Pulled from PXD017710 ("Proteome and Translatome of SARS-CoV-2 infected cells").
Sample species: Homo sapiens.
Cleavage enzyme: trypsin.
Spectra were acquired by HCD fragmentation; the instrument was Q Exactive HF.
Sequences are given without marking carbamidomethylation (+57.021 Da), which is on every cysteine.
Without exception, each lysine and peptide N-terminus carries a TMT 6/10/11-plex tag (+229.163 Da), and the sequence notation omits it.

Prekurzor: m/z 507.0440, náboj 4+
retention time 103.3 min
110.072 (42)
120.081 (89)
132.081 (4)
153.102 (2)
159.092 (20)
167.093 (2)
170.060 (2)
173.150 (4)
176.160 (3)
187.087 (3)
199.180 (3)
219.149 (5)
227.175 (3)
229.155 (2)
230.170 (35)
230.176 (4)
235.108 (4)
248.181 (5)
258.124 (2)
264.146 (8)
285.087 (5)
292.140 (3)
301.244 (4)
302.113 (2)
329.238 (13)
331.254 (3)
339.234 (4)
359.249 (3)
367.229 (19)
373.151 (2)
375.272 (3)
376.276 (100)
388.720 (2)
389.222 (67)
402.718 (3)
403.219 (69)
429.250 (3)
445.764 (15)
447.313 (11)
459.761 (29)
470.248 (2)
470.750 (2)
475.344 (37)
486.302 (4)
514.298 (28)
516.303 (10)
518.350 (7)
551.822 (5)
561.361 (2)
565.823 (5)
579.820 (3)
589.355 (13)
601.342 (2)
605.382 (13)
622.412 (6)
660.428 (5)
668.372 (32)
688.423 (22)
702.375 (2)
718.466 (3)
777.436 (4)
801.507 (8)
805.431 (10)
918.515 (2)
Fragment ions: 376.276 -> y1, 475.344 -> y2, 622.412 -> y3, 367.229 -> b1, 514.298 -> b2, 668.372 -> b4, 805.431 -> b5, 403.219 -> b5++, 918.515 -> b6, 459.761 -> b6++, 516.303 -> b7++, 551.822 -> b8++, 702.375 -> b10++, 359.249 -> y1-NH3, 605.382 -> y3-NH3, 339.234 -> a1, 486.302 -> a2, 777.436 -> a5, 199.180 -> internal-LL-CO, 227.175 -> internal-LL, 258.124 -> internal-AW, 292.140 -> internal-PGH, 302.113 -> internal-WD, 373.151 -> internal-AWD, 110.072 -> Imm-H, 120.081 -> Imm-F, 159.092 -> Imm-W, 230.170 -> tag ion
Shortlist:
- HFPGHLLAWDFVK | 99%
Mods: only the fixed ones | Formula: C94[13C]8H147N21[15N]2O20 | Intensity explained: 70% | Backbone bonds with an ion: 10 of 12 | From protein: Leucyl-cystinyl aminopeptidase (LNPEP, Q9UIQ6) | Protein positions: 934-946 | Observed mass: 2024.147 Da | Order not shown by the fragments: P3-G4, W9-D10